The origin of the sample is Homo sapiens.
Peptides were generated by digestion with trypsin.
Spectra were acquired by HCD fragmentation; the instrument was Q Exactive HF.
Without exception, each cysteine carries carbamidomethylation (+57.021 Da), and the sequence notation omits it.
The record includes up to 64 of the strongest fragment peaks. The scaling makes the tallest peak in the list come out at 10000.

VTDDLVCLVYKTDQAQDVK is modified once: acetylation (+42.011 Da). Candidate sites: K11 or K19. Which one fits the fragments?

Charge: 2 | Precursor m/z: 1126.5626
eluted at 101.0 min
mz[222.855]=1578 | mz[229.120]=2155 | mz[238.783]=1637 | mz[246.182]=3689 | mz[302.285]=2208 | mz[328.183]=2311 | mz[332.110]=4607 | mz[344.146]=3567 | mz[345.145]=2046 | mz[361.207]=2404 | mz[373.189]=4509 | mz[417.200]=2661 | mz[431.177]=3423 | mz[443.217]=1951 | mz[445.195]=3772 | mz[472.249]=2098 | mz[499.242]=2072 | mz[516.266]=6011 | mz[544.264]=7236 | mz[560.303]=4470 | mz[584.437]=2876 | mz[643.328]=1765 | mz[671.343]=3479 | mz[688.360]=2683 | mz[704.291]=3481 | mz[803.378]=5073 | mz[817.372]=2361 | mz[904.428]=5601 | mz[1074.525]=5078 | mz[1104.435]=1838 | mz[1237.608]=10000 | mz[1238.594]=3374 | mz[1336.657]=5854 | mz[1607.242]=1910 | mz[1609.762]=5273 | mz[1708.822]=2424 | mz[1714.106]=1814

The modification must be on K11, not on K19, to fit y(5) at 560.303, y(7) at 803.378 and y(8) at 904.428. The site is K11: VTDDLVCLVYK[+42.0106]TDQAQDVK.

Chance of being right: 0.99
Explained peaks:
y(2) 246.182
y(3) 361.207
y(5) 560.303
y(6) 688.360
y(7) 803.378
y(8) 904.428
y(9) 1074.525
y(10) 1237.608
y(11) 1336.657
y(13) 1609.762
b(4) 431.177
b(5) 544.264
b(6) 643.328
y(4)-NH3 472.249
y(6)-NH3 671.343
a(5) 516.266
DL internal 229.120
DLV internal 328.183
TDD internal 332.110
DDL internal 344.146
LVC internal 373.189
TDDL internal 445.195